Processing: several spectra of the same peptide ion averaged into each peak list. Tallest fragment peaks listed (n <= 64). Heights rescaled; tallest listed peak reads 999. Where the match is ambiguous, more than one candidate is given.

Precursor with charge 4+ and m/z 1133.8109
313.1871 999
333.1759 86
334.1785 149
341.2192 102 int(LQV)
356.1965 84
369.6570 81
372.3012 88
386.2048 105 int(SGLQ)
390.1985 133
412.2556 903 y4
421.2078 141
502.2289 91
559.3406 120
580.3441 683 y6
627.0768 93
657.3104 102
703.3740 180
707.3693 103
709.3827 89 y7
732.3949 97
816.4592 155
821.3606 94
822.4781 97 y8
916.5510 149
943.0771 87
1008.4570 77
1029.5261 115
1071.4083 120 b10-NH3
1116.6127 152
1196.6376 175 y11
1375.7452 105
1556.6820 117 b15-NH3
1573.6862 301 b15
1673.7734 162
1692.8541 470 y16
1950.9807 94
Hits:
* QSN[Deamidated]GLHGDYDVESGLQQLLDGSGLQVKPLGNN[Deamidated]SWTLEPAPAPK 0.40
* QSN[Deamidated]GLHGDYDVESGLQQLLDGSGLQVKPLGN[Deamidated]NSWTLEPAPAPK 0.20
* something else 0.40
The doubt is over which residue is modified.

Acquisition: The sample under study is from Escherichia coli. MS2 fragmentation method: HCD.